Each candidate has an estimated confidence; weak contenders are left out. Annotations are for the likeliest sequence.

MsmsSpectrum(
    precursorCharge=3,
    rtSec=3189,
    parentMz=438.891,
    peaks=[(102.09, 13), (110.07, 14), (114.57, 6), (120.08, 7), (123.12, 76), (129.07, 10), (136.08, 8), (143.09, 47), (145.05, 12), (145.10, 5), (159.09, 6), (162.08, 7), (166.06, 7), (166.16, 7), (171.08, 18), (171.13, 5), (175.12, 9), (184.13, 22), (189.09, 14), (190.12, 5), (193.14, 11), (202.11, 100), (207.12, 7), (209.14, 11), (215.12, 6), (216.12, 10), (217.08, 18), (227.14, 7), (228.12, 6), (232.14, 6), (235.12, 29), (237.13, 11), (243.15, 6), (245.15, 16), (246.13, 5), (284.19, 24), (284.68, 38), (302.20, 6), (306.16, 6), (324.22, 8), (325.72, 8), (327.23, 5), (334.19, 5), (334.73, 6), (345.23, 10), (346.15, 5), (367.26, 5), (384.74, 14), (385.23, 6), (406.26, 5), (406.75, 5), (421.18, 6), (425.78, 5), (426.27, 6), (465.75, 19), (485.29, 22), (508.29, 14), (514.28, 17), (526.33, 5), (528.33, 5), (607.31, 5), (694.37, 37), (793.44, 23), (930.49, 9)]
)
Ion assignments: 175.12 (y1 +R); 232.14 (y2 +G); 345.23 (y3 +L); 508.29 (y4 +Y); 694.37 (y5 +W); 793.44 (y6 +V); 930.49 (y7 +H); 465.75 (y7 2+); 514.28 (y8 2+ +P); 607.31 (y10 2+ +DA); 217.08 (b2 +TD); 215.12 (y2-NH3); 246.13 (y4-NH3 2+); 189.09 (a2); 306.16 (internal APH); 334.19 (internal PHV); 421.18 (internal DAPH); 110.07 (imm H); 136.08 (imm Y); 159.09 (imm W)
Rank 1: TDAPHVWYLGR
How sure: high, 99%
Modified residues: none
Molecular formula: C61H87N17O16
Theoretical neutral mass: 1313.6517 Da
Bonds covered: 10 of 10
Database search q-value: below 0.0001
Taxon: Ectocarpus siliculosus
Stretches of unproven order: none

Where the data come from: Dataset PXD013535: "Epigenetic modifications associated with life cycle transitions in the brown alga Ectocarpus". The sample was sourced from Ectocarpus siliculosus. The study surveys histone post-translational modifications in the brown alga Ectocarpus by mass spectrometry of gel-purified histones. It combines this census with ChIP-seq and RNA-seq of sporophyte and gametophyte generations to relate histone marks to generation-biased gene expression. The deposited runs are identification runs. Sample details: strain: Ec32; material: histones from isolated nuclei; extract: acid-extracted histones, SDS-PAGE gel band, protease digest. The protein sample was treated with trypsin for digestion. Peptides were fragmented with HCD and the spectra were recorded on Q Exactive HF-X.